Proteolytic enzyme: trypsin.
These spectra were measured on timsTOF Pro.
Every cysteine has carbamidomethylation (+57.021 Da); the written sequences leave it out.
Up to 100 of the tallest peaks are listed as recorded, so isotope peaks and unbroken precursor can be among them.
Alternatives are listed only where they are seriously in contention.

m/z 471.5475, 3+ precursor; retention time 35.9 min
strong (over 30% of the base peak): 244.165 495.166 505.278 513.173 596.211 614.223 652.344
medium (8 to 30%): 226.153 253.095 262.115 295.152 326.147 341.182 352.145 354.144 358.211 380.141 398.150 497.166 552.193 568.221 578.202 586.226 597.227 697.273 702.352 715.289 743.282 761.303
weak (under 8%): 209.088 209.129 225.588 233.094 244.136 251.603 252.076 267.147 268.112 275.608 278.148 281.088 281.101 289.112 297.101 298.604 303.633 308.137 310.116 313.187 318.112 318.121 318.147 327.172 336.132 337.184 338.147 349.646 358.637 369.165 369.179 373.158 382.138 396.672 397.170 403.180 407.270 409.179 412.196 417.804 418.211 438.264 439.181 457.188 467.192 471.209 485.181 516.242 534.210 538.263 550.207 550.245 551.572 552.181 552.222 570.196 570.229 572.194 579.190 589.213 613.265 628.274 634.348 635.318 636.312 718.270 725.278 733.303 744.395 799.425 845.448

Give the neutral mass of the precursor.
Neutral mass: 1411.621 Da; formula: (m/z − 1.00728) × 3.

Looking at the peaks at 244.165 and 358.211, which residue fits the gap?
Subtraction gives 114.046, which matches the residue mass of asparagine (N) (114.043).

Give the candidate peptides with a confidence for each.
  EMHDTFFFNPK (prob. 99%)

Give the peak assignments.
y2 +PK (244.165) | y3 +N (358.211) | y4 +F (505.278) | y5 +F (652.344) | y6 +F (799.425) | b3 +EMH (398.150) | b4 +D (513.173) | b5 +T (614.223) | b6 +F (761.303) | y2-H2O (226.153) | y3-NH3 (341.182) | y5-NH3 (635.318) | b3-H2O (380.141) | b4-H2O (495.166) | b5-H2O (596.211) | b5-H2O(2+) (298.604) | b6-H2O (743.282) | a2 (233.094) | a4 (485.181) | a5 (586.226) | a6 (733.303) | internal HD (253.095) | internal HDT-H2O (336.132) | internal HDT (354.144)

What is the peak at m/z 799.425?
m/z 799.425 = y6; the last 6 residues (FFFNPK), charge 1+.

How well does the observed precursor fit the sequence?
-1.7 ppm, based on a calculated m/z of 471.5483.

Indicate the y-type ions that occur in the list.
y2, y3, y4, y5 and y6.

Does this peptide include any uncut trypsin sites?
There are none.